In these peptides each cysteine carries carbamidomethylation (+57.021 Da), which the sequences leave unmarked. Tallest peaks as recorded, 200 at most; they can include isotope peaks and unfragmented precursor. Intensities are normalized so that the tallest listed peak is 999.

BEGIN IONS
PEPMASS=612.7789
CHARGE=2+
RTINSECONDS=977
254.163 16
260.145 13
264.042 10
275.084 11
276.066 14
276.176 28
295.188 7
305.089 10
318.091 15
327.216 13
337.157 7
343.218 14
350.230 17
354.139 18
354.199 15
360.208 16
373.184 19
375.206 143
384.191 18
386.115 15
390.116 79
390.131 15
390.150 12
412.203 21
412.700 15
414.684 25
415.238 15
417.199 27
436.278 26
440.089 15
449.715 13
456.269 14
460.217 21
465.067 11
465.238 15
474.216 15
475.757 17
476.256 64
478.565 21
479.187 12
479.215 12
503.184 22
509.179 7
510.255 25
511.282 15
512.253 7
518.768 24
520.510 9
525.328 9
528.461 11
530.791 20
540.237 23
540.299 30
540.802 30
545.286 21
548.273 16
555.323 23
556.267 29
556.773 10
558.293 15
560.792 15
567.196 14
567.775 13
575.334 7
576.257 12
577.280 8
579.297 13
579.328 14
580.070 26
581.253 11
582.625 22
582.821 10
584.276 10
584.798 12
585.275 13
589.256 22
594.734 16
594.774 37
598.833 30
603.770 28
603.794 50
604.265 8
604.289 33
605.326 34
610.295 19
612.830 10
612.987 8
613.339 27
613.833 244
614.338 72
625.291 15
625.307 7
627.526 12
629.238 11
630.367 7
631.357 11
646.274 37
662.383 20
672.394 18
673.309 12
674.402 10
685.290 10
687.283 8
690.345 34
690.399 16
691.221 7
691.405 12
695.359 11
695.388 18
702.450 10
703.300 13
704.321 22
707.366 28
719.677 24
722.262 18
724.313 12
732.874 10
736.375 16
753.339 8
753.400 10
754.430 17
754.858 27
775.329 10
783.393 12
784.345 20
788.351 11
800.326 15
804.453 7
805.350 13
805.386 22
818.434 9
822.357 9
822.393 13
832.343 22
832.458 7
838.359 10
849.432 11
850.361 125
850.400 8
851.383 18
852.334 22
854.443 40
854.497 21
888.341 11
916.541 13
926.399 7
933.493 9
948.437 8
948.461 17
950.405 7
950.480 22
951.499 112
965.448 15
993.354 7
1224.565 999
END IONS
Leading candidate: GGCDKQGFPMK
Reliability: 90%
Modified residues: only the fixed ones
Calculated mass: 1223.5427 Da
Bond coverage: 7 of 10
Precursor neutral mass: 1223.543 Da
Order not fixed by the main ion series: G2-C3, G7-F8, M10-K11
Peaks accounted for:
- 375.21: y3+
- 579.30: y5+
- 707.37: y6+
- 950.48: y8+
- 584.28: y10++
- 275.08: b3+
- 390.12: b4+
- 646.27: b6+
- 850.36: b8+
- 474.22: b9++
- 260.15: y2-H2O+
- 818.43: y7-NH3+
- 629.24: b6-NH3+
- 832.34: b8-H2O+
- 822.36: a8+
- 603.77: precursor-H2O++
- 604.27: precursor-H2O++ iso1

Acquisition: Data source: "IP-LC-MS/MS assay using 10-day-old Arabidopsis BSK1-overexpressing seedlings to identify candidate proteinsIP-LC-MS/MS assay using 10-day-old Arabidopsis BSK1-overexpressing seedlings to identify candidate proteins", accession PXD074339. Source species: Arabidopsis thaliana. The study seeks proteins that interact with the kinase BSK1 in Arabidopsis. Seedling proteins extracted in sucrose/Tris buffer, anti-GFP magnetic bead immunoprecipitation, DTT reduction, iodoacetamide alkylation, trypsin digestion; Easy-nLC 1200 coupled to timsTOF Pro LC-MS/MS. The protease here was trypsin. The instrument in this experiment was timsTOF Pro; ions were fragmented by CID.